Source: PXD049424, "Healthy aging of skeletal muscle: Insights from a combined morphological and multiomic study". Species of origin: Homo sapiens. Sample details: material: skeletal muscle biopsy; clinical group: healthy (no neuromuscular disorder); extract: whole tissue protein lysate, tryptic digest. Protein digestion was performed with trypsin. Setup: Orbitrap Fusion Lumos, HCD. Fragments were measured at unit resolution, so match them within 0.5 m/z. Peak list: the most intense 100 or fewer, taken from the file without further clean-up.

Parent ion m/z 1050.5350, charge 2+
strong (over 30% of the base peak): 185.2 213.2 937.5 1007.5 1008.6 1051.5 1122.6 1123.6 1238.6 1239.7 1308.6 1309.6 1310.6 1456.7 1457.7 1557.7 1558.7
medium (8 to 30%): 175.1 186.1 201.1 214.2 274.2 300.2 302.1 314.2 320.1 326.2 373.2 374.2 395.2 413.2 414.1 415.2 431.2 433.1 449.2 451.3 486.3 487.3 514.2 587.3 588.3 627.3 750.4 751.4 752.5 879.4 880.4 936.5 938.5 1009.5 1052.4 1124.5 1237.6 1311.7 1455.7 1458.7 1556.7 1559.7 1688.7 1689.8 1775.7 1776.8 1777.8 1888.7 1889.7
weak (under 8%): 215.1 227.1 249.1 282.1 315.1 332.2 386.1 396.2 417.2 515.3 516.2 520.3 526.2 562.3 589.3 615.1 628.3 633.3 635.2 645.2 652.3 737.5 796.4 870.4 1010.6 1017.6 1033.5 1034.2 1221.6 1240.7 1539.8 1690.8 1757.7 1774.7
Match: LVISMTFADDAGEYTIVVR, 0.99
PTMs: none
Formula: C94H150N22O30S
Precursor error: -2.6 ppm
Bonds covered: 17 of 18
Fragment matches:
| m/z | ion |
|---|---|
| 175.1 | y1+ |
| 185.2 | a2+ |
| 213.2 | b2+ |
| 274.2 | y2+ |
| 326.2 | b3+ |
| 373.2 | y3+ |
| 395.2 | b4-H2O+ |
| 413.2 | b4+ |
| 486.3 | y4+ |
| 516.2 | a5+ |
| 526.2 | b5-H2O+ |
| 587.3 | y5+ |
| 627.3 | b6-H2O+ |
| 645.2 | b6+ |
| 750.4 | y6+ |
| 879.4 | y7+ |
| 936.5 | y8+ |
| 1007.5 | y9+ |
| 1122.6 | y10+ |
| 1221.6 | b12+ |
| 1237.6 | y11+ |
| 1308.6 | y12+ |
| 1455.7 | y13+ |
| 1539.8 | y14-NH3+ |
| 1556.7 | y14+ |
| 1774.7 | y16+ |